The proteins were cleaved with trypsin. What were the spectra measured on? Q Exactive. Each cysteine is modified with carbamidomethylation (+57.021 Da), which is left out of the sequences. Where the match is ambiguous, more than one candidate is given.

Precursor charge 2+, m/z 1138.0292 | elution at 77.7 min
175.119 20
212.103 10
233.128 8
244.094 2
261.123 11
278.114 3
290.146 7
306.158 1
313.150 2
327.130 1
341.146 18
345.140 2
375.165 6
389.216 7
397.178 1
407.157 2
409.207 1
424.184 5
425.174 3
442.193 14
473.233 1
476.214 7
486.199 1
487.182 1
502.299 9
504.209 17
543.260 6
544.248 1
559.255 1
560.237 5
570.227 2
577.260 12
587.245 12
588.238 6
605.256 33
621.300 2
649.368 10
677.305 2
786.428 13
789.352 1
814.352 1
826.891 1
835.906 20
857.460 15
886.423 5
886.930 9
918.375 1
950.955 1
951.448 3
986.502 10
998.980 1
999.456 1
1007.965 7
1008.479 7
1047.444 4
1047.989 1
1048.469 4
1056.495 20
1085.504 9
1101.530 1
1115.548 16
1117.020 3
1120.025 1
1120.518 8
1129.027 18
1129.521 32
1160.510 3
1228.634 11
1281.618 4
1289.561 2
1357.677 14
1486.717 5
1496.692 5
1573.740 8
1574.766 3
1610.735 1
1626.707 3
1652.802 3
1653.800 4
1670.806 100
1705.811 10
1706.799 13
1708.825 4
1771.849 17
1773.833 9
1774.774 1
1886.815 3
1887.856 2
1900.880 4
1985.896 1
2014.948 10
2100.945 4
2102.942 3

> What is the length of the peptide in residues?
19 amino acid residues.

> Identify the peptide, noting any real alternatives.
* YPNETPSEEIEEAHFLVDR	almost certain, 99%

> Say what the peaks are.
ion	m/z
y14	1670.81
b5	605.26
precursor-NH3++	1129.52
y14++	835.91
y1	175.12
y18++	1056.50
internal-PNE	341.15
precursor-H2O++	1129.03
y15	1771.85
b4	504.21
y9	1115.55
y7	857.46
internal-PNET	442.19
y11	1357.68
y6	786.43
a5	577.26
b5-H2O	587.25
b2	261.12
y10	1228.63
y5	649.37
internal-PN	212.10
y17	2014.95
y8	986.50
y4	502.30
y15++ iso1	886.93
a2	233.13
y13	1573.74
y2	290.15
y17++	1007.97
a4	476.21
y3	389.22
b3	375.17
b5-NH3	588.24
y15++	886.42
y12	1486.72
y14-NH3	1653.80
b9	1047.44
b18	2100.95
y16	1900.88
y14-H2O	1652.80
b14	1626.71
b10	1160.51
b16	1886.82
internal-NET	345.14
internal-NE	244.09
b11	1289.56
y16++	950.96
b17	1985.90
internal-NET-H2O	327.13
b8	918.38
y17-NH3++	999.46
y18-NH3++	1047.99
y14-H2O++	826.89
b4-NH3	487.18
b4-H2O	486.20
b7	789.35
y17-H2O++	998.98

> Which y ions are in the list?
y1, y2, y3, y4, y5, y6, y7, y8, y9, y10, y11, y12, y13, y14, y15, y16, y17 and y18.